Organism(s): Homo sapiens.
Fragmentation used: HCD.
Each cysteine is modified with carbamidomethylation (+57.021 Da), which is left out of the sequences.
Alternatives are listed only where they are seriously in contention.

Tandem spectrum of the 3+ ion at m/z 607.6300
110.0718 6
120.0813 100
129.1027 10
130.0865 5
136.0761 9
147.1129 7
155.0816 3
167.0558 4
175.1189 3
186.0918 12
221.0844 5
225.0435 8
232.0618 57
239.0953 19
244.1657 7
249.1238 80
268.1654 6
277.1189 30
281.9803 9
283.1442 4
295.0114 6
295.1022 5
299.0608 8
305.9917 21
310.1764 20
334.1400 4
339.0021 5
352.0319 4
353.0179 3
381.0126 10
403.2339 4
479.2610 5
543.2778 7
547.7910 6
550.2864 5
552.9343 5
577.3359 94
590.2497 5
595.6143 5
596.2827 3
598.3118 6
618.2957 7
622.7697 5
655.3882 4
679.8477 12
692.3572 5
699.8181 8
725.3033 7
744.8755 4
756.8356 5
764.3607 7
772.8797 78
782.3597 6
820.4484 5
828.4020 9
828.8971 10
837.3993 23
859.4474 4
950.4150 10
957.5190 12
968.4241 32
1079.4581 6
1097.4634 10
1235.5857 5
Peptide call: FEGEYTHHKDPGIYK (90%)
Error: +8.4 ppm; Cleavages seen: 12 of 14; Species: Homo sapiens; Order not shown by the fragments: P11-I13
Fragment matches:
| m/z | ion |
|---|---|
| 110.0718 | H immonium |
| 120.0813 | F immonium |
| 129.1027 | y1-H2O |
| 130.0865 | y1-NH3 |
| 136.0761 | Y immonium |
| 147.1129 | y1 |
| 155.0816 | internal-PG |
| 249.1238 | a2 |
| 268.1654 | internal-PGI |
| 277.1189 | b2 |
| 310.1764 | y2 |
| 334.1400 | b3 |
| 479.2610 | y8^2 |
| 547.7910 | y9^2 |
| 577.3359 | y5 |
| 598.3118 | y10^2 |
| 622.7697 | b10^2 |
| 679.8477 | y11^2 |
| 692.3572 | y6 |
| 764.3607 | y13-NH3^2 |
| 772.8797 | y13^2 |
| 820.4484 | y7 |
| 828.4020 | y14-H2O^2 |
| 828.8971 | y14-H2O^2 iso1 |
| 837.3993 | y14^2 |
| 957.5190 | y8 |